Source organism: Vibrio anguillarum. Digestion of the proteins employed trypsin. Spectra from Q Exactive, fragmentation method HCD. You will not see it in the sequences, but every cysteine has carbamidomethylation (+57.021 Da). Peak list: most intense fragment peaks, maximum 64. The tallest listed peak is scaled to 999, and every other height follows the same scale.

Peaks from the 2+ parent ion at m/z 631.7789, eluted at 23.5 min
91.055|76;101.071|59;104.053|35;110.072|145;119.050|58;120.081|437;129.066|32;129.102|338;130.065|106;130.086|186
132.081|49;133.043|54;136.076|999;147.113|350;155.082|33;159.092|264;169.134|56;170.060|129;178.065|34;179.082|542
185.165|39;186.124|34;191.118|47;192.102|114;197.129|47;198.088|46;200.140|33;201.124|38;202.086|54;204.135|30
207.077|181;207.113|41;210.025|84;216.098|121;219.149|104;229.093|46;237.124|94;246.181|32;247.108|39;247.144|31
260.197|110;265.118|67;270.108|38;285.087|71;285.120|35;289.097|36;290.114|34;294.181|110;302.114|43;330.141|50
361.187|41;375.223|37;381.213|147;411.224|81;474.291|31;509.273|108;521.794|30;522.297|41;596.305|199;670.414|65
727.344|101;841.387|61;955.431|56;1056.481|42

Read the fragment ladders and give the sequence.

Given a precursor m/z of 631.7789 and a charge of 2+, the neutral mass equals 1261.543 Da.

Here is the y series, read from the C-terminus and starting from water plus a proton (19.018):
y1 147.113: +128.095 = K
y2 294.181: +147.068 = F
y3 381.213: +87.032 = S
y 509.273: +128.060 = a gap consistent with Q, or A + G
y 596.305: +87.032 = S
y 727.344: +131.039 = M
y 841.387: +114.043 = N
y 955.431: +114.044 = N
y 1056.481: +101.050 = T
How far from the last y ion to MH+? 206.07 = Y with the terminal +43.01

These singly charged ions give only part of the sequence: (carb)-YTNNMS{128.060}SFK.

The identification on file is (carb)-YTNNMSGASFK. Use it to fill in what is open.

- GA: calculated 128.059, observed 128.060
The whole peptide comes to 1261.540 Da, against 1261.543 measured.

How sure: strong, 90%
Labelled peaks: 101.071 (int(GA-CO)); 104.053 (M immonium); 120.081 (F immonium); 129.066 (int(GA)); 129.102 (y1-H2O); 130.086 (y1-NH3); 136.076 (Y immonium); 147.113 (y1); 179.082 (a1); 198.088 (int(TN-H2O)); 207.077 (b1); 216.098 (int(TN)); 229.093 (int(NN)); 290.114 (b2-H2O); 294.181 (y2); 330.141 (int(TNN)); 381.213 (y3); 509.273 (y5); 596.305 (y6); 727.344 (y7); 841.387 (y8); 955.431 (y9); 1056.481 (y10)